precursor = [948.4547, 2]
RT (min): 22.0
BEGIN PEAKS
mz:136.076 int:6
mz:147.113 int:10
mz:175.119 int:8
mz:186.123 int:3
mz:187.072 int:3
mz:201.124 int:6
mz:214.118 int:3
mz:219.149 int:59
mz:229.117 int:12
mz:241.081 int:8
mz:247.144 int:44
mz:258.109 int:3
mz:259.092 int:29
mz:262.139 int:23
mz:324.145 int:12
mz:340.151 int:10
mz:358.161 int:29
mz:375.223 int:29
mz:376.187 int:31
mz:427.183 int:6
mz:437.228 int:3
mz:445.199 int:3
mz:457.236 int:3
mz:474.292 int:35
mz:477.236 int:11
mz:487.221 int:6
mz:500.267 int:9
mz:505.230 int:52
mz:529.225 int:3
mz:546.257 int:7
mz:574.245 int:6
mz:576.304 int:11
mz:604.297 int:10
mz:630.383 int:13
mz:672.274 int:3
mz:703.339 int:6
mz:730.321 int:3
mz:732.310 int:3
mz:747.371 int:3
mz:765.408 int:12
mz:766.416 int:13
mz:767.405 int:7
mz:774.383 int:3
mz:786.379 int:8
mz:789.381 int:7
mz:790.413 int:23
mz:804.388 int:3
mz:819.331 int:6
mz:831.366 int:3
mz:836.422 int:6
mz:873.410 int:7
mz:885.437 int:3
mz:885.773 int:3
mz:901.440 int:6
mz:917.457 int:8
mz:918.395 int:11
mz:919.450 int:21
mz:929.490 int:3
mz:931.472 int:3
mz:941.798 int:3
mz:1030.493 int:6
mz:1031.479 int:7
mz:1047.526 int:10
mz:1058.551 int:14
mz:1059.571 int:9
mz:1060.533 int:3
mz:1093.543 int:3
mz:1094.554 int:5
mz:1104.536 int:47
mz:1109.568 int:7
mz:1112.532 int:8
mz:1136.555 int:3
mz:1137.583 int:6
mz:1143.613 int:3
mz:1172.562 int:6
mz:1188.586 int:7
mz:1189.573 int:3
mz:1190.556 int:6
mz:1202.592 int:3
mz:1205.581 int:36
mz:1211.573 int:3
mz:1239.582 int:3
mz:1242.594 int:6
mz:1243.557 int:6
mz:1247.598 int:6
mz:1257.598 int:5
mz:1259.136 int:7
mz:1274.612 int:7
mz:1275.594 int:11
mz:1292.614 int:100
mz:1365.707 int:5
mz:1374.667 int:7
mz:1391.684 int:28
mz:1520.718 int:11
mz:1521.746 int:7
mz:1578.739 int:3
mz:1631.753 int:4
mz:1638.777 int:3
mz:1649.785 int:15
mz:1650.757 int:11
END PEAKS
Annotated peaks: y12 1292.614, a2 219.149, b4 505.230, y10 1104.536, b2 247.144, y11 1205.581, y4 474.292, b3 376.187, int VEE 358.161, y3 375.223, int EE 259.092, y13 1391.684, y2 262.139, y7 790.413, y8 919.450, y6 630.383, int VE 229.117, a5 576.304, y14 1520.718, a4 477.236, y12-NH3 1275.594, y1 147.113, int VEE-H2O 340.151, b5 604.297, int EE-H2O 241.081, y12-H2O 1274.612, y13-NH3 1374.667, y9-NH3 1030.493, b4-H2O 487.221, y8-H2O 901.440, int VE-CO 201.124, y15-H2O 1631.753, int QE 258.109
Putative peptide: FVEEVSTGQEC(+57.02)GVVLDK
Conf.: 99%
Elemental formula: C81H130N20O30S | Calculated mass: 1894.8982 Da | Error: -1.8 ppm | Matched intensity: 66% | From protein: Alanine--tRNA ligase, cytoplasmic (AARS1, P49588) | Species: Homo sapiens | Precursor neutral mass: 1894.895 Da | Order taken from the database: F1-V2, G8-Q9, G12-V13

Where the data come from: In terms of species, the sample is from Homo sapiens. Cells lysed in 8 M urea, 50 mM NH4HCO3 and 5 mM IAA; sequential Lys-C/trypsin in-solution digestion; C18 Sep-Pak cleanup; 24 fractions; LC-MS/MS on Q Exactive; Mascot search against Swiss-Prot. Conditions of this sample: run type: fraction series; strain: Hep3B; material: cells; health: hepatocellular carcinoma; method: Q Exactive, data-dependent LC-MS/MS; fraction: fraction 23. Ions fragmented via HCD.